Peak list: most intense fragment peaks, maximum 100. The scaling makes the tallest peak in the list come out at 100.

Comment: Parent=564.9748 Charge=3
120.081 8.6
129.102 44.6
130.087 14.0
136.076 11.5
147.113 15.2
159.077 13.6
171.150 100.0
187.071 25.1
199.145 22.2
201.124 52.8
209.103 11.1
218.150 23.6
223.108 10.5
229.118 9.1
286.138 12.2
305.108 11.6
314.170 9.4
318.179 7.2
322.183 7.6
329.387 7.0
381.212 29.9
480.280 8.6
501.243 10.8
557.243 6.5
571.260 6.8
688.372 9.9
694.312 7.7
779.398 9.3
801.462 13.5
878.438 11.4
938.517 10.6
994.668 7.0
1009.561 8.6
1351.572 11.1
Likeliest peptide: VVDALGEAHIAHVYAK [0.99]
Calculated mass: 1691.8995 Da | Explained intensity: 77% | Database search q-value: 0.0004 | From protein: assimilatory sulfite reductase (NADPH) (SMACR_00661, A0A8S8ZWQ2) | Organism: Sordaria macrospora | Neutral mass: 1691.903 Da | Order not shown by the fragments: A4-E7, A11-H12
Matched peaks: 129.102 (y1-H2O), 130.087 (y1-NH3), 136.076 (immonium Y), 147.113 (y1), 159.077 (internal DA-CO), 171.150 (a2), 187.071 (internal DA), 199.145 (b2), 201.124 (y2-NH3), 209.103 (internal AH), 218.150 (y2), 286.138 (internal VDA), 314.170 (b3), 381.212 (y3), 480.280 (y4), 688.372 (y6), 801.462 (y7), 938.517 (y8), 1009.561 (y9)

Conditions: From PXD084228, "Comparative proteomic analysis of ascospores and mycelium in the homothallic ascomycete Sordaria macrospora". The material is from Sordaria macrospora. Recorded for this sample: genotype: wild type; medium: SWG medium. Protease used: trypsin. The instrument in this experiment was Q Exactive HF; ions were fragmented by HCD.